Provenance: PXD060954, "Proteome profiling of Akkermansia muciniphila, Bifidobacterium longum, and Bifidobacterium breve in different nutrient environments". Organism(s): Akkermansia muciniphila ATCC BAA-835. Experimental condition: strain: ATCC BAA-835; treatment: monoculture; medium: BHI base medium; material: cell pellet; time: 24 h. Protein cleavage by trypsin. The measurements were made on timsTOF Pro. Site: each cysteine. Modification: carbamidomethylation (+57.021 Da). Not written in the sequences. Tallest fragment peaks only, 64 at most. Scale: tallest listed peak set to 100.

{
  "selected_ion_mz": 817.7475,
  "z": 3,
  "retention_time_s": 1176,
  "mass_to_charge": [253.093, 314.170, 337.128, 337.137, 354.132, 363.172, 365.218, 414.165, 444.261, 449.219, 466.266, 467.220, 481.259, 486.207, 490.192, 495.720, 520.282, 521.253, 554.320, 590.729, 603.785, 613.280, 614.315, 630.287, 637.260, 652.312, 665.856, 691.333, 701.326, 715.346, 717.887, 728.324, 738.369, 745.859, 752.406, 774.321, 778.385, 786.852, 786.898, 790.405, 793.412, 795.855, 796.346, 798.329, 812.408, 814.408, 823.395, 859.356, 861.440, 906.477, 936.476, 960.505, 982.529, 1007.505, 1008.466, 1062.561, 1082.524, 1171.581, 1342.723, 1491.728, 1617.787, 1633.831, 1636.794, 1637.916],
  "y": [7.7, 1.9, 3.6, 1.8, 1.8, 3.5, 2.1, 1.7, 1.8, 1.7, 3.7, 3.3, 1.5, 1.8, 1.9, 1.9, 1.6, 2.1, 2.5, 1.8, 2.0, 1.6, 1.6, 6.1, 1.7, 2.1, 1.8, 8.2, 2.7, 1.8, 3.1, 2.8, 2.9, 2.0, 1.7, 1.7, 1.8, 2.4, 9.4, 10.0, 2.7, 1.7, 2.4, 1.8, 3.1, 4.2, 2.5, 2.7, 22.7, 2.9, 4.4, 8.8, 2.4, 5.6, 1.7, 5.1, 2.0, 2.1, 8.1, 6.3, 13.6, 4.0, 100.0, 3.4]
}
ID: AYQTDGGTTITPALTVAVSQDVSR
Confidence: 0.90
Molecular formula: C104H171N29O39 | Intensity explained: 21% | Stretches of unproven order: A1-Q3, T4-I10, P12-T15, S19-R24
Peak identities:
mz,ion
363.172,b3
691.333,y6
790.405,y7
861.440,y8
960.505,y9
1008.466,b10
1342.723,y13
1491.728,b15